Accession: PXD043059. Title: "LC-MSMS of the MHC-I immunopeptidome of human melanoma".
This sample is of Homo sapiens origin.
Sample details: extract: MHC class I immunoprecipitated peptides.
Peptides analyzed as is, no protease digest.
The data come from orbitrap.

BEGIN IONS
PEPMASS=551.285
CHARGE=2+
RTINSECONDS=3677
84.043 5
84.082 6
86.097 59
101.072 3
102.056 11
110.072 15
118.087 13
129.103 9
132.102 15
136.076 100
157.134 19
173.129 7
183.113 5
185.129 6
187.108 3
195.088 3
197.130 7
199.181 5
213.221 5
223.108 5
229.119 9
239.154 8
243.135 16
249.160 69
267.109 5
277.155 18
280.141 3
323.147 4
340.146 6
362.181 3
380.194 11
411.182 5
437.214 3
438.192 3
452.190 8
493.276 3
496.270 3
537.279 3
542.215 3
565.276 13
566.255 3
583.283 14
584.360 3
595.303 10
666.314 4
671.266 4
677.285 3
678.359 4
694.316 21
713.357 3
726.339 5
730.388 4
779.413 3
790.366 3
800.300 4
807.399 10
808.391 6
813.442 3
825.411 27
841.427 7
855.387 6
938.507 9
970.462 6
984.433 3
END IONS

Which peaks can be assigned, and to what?
132.102 y1 +L, 583.283 y5, 825.411 y7 +LE, 938.507 y8 +L, 277.155 b2 +YL, 713.357 b6, 841.427 b7 +Q, 970.462 b8 +E, 243.135 y2-H2O, 565.276 y5-H2O, 566.255 y5-NH3, 694.316 y6-H2O, 807.399 y7-H2O, 808.391 y7-NH3, 249.160 a2, 195.088 int. HG, 267.109 int. EH, 323.147 int. HGQ, 362.181 int. LEH-H2O, 380.194 int. LEH, 437.214 int. LEHG, 452.190 int. EHGQ, 493.276 int. LLEH, 84.043 imm(E-H2O), 86.097 imm(L/I), 101.072 imm(Q), 102.056 imm(E), 110.072 imm(H), 136.076 imm(Y)

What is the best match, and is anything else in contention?
YLLEHGQEL
Chance of being right: 99%

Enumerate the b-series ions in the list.
b2, b6, b7 and b8.